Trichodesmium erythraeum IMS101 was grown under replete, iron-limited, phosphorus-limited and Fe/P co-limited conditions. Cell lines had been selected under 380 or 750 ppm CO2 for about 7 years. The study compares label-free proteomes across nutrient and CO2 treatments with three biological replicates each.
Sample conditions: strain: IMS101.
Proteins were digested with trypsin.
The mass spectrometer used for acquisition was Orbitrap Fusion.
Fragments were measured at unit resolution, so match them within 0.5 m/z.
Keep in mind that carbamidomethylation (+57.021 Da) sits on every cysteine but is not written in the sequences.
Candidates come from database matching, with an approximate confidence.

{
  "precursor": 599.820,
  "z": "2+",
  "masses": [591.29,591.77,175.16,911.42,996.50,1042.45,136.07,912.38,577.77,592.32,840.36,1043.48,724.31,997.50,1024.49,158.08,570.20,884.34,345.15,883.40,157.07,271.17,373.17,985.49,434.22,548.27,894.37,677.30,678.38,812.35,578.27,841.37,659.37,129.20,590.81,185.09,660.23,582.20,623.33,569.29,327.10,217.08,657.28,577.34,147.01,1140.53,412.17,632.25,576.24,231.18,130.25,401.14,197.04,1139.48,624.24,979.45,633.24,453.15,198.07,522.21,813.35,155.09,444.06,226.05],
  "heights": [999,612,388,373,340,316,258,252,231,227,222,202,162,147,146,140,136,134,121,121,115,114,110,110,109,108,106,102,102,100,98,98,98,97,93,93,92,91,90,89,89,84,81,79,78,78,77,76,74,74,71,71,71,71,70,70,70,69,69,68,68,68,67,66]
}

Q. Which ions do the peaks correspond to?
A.
| m/z | ion |
|---|---|
| 175.16 | y(1) |
| 522.21 | y(4) |
| 623.33 | y(5) |
| 724.31 | y(6) |
| 985.49 | y(8) |
| 1042.45 | y(9) |
| 576.24 | b(5) |
| 677.30 | b(6) |
| 840.36 | b(7) |
| 911.42 | b(8) |
| 1024.49 | b(9) |
| 157.07 | y(1)-H2O |
| 158.08 | y(1)-NH3 |
| 271.17 | y(2)-NH3 |
| 197.04 | b(2)-NH3 |
| 659.37 | b(6)-H2O |
| 894.37 | b(8)-NH3 |
| 129.20 | a(1) |
| 548.27 | a(5) |
| 812.35 | a(7) |
| 883.40 | a(8) |
| 996.50 | a(9) |
| 590.81 | p-H2O²⁺ |
| 591.77 | p-NH3²⁺ |
| 136.07 | Imm-Y |
| 841.37 | b(7) isotope |
| 912.38 | b(8) isotope |
| 1043.48 | y(9) isotope |

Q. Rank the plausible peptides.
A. {"RGNFTTYAIR": 0.99}

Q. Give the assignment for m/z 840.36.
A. m/z 840.36: b(7), the first 7 residues (RGNFTTY), charge 1+.

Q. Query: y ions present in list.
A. y1, y4, y5, y6, y8 and y9.

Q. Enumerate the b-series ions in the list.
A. b5, b6, b7, b8 and b9.